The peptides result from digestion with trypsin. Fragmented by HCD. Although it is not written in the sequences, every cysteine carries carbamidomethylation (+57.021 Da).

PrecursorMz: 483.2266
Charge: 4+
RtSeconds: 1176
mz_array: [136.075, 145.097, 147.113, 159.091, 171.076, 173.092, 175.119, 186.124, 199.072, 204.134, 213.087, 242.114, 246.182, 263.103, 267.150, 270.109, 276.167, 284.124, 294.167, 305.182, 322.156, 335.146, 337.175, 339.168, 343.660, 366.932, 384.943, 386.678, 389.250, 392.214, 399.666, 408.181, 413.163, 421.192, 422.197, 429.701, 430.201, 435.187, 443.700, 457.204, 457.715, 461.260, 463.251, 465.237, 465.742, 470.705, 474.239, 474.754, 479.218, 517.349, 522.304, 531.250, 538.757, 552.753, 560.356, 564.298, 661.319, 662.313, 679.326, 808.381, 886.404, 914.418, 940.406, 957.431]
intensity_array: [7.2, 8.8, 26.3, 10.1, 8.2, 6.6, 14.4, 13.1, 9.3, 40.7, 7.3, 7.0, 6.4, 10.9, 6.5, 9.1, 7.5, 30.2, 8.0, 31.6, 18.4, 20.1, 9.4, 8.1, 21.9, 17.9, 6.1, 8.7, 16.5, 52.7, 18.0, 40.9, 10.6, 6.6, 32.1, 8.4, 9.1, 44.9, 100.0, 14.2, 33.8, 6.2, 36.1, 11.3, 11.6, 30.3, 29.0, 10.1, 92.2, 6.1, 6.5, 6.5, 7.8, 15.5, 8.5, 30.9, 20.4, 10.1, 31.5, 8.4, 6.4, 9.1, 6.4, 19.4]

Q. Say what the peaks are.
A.
145.10: internal TA-CO
147.11: y1
173.09: internal TA
186.12: y2-H2O
204.13: y2
213.09: internal PD
263.10: internal FD
294.17: internal RH
305.18: y3
335.15: b5-NH3 2+
337.18: b2
343.66: b5 2+
392.21: y4
399.67: b6-NH3 2+
408.18: b6 2+
435.19: b7-NH3 2+
443.70: b7 2+
457.20: b3-NH3
463.25: y5
470.71: b8-NH3 2+
479.22: b8 2+
552.75: b9 2+
564.30: y6
661.32: y7-H2O
679.33: y7
808.38: y8-H2O
940.41: b8-NH3
957.43: b8

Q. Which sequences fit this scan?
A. (+43.01)-HRHPDEAAFFDTASTGK - 99%

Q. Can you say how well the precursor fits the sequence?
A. Calculation gives m/z 483.2264, hence an error of +0.4 ppm.